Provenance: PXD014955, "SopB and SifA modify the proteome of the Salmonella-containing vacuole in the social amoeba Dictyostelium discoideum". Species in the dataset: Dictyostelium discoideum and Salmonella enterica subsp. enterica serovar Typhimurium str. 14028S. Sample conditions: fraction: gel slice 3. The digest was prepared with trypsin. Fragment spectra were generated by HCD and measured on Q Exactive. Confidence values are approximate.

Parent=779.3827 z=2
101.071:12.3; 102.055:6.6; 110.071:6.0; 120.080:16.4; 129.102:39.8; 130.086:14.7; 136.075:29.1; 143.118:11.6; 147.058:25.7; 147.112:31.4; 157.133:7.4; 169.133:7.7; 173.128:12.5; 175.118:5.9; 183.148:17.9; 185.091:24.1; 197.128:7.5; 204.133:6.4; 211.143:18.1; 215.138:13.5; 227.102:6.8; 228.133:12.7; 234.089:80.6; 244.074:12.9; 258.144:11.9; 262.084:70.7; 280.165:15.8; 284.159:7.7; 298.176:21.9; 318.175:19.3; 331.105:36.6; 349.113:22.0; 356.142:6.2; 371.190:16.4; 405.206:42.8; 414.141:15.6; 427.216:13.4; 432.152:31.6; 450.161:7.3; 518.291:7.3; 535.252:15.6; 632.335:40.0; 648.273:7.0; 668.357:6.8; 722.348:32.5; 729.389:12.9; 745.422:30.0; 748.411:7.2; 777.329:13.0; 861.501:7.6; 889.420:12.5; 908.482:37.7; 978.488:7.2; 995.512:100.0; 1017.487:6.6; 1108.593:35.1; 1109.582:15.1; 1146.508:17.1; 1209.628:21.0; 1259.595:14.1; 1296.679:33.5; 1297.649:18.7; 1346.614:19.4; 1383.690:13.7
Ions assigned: 129.102: y1-H2O | 130.086: y1-NH3 | 136.075: immonium Y | 147.058: a1 | 147.112: y1 | 197.128: TL-H2O internal | 215.138: TL internal | 228.133: LN internal | 234.089: a2 | 244.074: b2-H2O | 258.144: LSG internal | 262.084: b2 | 318.175: y3 | 331.105: b3-H2O | 349.113: b3 | 405.206: y4 | 432.152: b4-H2O | 450.161: b4 | 518.291: y5 | 632.335: y6 | 745.422: y7 | 908.482: y8 | 978.488: y9-NH3 | 995.512: y9 | 1108.593: y10 | 1209.628: y11 | 1296.679: y12 | 1383.690: y13
Hits:
1) [Carbamyl]-MSSTLSYLNLSGNK | 80%